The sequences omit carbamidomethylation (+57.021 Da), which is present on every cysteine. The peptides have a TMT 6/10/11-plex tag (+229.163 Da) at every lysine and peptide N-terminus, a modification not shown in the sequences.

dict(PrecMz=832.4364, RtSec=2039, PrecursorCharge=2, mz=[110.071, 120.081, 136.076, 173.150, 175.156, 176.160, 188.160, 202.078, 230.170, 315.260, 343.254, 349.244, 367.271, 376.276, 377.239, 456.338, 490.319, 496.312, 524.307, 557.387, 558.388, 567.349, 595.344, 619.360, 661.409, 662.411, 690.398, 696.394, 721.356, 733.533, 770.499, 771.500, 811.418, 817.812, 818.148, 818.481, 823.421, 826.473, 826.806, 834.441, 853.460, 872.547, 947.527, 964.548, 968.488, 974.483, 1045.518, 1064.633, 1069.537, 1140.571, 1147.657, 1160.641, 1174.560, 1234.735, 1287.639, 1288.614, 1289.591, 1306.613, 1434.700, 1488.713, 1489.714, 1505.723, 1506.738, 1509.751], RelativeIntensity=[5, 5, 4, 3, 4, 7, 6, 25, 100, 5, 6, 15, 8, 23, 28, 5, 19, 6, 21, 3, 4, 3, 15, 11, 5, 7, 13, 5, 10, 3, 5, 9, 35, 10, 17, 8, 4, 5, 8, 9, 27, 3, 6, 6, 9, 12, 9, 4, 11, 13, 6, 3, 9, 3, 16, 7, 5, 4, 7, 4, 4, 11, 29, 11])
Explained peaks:
y1	376.28
y2	490.32
y3	619.36
y4	690.40
y5	853.46
y6	968.49
y7	1069.54
y8	1140.57
y9	1287.64
b1	377.24
b2	524.31
b3	595.34
b4	696.39
b5	811.42
b6	974.48
b7	1045.52
b8	1174.56
b9	1288.61
a1	349.24
a2	496.31
a3	567.35
imm(F)	120.08
imm(Y)	136.08
tag ion	230.17
Suggested sequence: FFATDYAENK, probability 0.99
Modified residues: only the fixed ones
Elemental formula: C72[13C]8H116N14[15N]2O22
Precursor error: -4.6 ppm
Share of listed intensity explained: 59%
Source protein: Uncharacterized protein (EG352_11710, A0AAD1DV17)
Position in protein: 344-353
Termini: one end was not made by the enzyme

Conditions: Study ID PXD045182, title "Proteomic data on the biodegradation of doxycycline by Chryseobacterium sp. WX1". The sample derives from Chryseobacterium sp. P567. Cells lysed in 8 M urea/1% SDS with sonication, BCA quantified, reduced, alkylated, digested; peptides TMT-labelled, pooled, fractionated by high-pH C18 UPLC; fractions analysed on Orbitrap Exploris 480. The proteins underwent trypsin digestion. Fragmentation: HCD; instrument: Orbitrap Exploris 480.